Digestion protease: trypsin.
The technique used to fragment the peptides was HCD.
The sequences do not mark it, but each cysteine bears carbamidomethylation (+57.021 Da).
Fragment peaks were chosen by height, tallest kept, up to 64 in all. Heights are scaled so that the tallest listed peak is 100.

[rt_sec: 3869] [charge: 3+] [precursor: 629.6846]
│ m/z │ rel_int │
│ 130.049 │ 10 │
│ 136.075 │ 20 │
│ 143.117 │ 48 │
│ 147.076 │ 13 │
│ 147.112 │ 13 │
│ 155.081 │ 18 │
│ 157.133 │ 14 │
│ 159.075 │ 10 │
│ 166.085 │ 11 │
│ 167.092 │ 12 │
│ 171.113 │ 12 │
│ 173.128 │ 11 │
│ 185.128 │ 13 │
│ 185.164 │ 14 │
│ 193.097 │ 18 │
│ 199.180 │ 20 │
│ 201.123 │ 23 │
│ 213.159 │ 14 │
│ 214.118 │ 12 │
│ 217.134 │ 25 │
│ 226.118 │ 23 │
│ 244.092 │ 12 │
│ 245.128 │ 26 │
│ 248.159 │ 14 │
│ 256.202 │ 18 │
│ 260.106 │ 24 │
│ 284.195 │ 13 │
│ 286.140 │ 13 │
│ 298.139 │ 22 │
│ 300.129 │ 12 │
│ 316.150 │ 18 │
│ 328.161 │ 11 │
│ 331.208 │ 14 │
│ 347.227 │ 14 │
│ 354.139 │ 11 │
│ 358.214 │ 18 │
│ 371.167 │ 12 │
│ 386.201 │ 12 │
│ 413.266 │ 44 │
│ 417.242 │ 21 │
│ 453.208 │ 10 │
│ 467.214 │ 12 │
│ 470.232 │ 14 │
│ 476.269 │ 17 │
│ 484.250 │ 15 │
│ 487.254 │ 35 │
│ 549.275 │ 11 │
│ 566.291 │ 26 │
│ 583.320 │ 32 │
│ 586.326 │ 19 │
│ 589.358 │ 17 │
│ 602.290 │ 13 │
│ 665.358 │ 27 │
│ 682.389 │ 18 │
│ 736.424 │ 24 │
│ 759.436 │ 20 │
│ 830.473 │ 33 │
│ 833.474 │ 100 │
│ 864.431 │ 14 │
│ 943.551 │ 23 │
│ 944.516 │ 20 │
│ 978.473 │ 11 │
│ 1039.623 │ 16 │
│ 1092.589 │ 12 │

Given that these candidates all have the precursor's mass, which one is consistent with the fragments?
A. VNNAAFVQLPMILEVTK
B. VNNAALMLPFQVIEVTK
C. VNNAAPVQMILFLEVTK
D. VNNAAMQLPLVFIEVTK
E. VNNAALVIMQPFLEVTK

Answer: E (VNNAALVIMQPFLEVTK). The b and y ions that match come to 10 for A, 9 for B, 9 for C, 9 for D and 14 for E.

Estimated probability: 99%
Labelled peaks: 147.112 y1 +K, 248.159 y2 +T, 347.227 y3 +V, 476.269 y4 +E, 589.358 y5 +L, 736.424 y6 +F, 833.474 y7 +P, 417.242 y7 2+, 1092.589 y9 +MQ, 214.118 b2 +VN, 328.161 b3 +N, 470.232 b5 +AA, 583.320 b6 +L, 682.389 b7 +V, 944.516 y8-NH3, 453.208 b5-NH3, 566.291 b6-NH3, 665.358 b7-NH3, 284.195 internal-ALV, 300.129 internal-NNA, 358.214 internal-PFL, 371.167 internal-NNAA, 487.254 internal-PFLE, 586.326 internal-PFLEV